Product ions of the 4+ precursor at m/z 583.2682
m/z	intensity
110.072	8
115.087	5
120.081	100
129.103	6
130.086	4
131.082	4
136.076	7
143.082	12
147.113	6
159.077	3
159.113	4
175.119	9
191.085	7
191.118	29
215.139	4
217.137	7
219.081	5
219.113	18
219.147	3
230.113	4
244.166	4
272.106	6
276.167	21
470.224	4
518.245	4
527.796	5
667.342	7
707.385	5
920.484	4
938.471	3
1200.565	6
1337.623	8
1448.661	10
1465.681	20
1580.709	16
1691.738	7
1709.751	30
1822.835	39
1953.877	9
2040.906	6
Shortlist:
* FAASMLEDQHFDRDYVETR [99%]
PTMs: none | Calculated mass: 2329.0433 Da | Error: +0.1 ppm | Intensity explained: 87% | Backbone bonds with an ion: 13 of 18 | Measured neutral mass: 2329.044 Da | Residues whose order the peaks leave open: F1-A2, F11-D12, R13-D14, Y15-E17
Fragment assignments: 175.119 is y1 +R | 276.167 is y2 +T | 667.342 is y5 +YVE | 938.471 is y7 +RD | 1200.565 is y9 +FD | 1337.623 is y10 +H | 1465.681 is y11 +Q | 1580.709 is y12 +D | 1709.751 is y13 +E | 1822.835 is y14 +L | 1953.877 is y15 +M | 2040.906 is y16 +S | 219.113 is b2 +FA | 518.245 is y8-H2O²⁺ | 1448.661 is y11-NH3 | 1691.738 is y13-H2O | 191.118 is a2 | 115.087 is AA-CO internal | 131.082 is AS-CO internal | 143.082 is AA internal | 159.077 is AS internal | 191.085 is SM-CO internal | 219.081 is SM internal | 230.113 is AAS internal | 110.072 is immonium H | 120.081 is immonium F | 136.076 is immonium Y

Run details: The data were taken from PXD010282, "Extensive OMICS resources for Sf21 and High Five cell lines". The study's record names Spodoptera frugiperda and Trichoplusia ni. Experimental condition: strain: Sf21; material: cells; extract: tryptic peptides, high pH reversed-phase prefractionated; method: MaxQuant Andromeda peak list, HCD FTMS. Proteins were cut into peptides with trypsin. Where isotope peaks gave a fragment's charge, it was converted to its singly charged m/z.